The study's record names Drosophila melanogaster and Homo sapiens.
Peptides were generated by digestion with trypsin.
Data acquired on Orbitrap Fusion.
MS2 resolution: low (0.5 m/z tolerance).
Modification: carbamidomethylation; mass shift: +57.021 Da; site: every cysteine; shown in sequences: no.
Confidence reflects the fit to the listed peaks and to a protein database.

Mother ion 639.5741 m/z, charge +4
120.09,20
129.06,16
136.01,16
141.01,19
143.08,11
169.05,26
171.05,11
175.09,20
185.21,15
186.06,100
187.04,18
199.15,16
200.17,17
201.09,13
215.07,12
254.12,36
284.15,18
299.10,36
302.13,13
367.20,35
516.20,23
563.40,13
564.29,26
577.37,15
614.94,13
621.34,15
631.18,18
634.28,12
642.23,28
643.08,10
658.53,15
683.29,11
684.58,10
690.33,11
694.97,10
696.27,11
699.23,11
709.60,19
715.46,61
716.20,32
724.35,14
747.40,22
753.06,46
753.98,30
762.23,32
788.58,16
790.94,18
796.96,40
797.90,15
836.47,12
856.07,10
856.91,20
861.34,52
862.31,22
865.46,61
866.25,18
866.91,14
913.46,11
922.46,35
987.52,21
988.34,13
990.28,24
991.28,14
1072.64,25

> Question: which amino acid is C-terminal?
R (arginine).

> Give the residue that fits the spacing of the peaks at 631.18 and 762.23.
The two peaks differ by 131.05; this matches methionine (M), residue mass 131.04.

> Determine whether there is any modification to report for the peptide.
No modification to report.

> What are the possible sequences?
ANLLGLMLHSTYNHEVMDELVR, very strong

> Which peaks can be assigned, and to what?
186.06 b(2)+, 865.46 y(14)++, 861.34 y(7)+, 753.06 y(19)+++ or y(12)++, 796.96 y(13)++, 299.10 b(3)+, 762.23 y(6)+, 169.05 b(2)-NH3+, 564.29 b(6)-H2O+ or y(9)++, 1072.64 y(18)++, 990.28 y(8)+, 516.20 y(4)+, 862.31 y(7)+ isotope, 987.52 y(16)++, 175.09 y(1)+, 790.94 y(20)+++, 631.18 y(5)+, 136.01 immonium Y, 577.37 y(14)+++, 621.34 y(10)++, 991.28 y(8)+ isotope, 696.27 b(7)-NH3+ or y(17)+++